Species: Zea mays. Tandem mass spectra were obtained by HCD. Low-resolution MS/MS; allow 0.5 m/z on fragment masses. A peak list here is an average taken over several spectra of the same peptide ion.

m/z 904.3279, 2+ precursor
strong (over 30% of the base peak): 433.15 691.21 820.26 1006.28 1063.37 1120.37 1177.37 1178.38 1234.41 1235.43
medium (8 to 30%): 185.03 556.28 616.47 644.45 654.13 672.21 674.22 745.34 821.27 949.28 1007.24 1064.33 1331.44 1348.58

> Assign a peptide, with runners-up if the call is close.
DDDNNGGGGGEEEEEER
Reliability: 0.99
Runners-up: -

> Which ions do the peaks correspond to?
433.15 = y3, 691.21 = y5, 820.26 = y6, 949.28 = y7, 1006.28 = y8, 1063.37 = y9, 1120.37 = y10, 1177.37 = y11, 1234.41 = y12, 1348.58 = y13, 745.34 = b8, 674.22 = y5-NH3, 1331.44 = y13-NH3, 821.27 = y6 isotope, 1007.24 = y8 isotope, 1064.33 = y9 isotope, 1178.38 = y11 isotope, 1235.43 = y12 isotope

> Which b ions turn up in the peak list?
b8.

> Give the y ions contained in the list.
y3, y5, y6, y7, y8, y9, y10, y11, y12 and y13.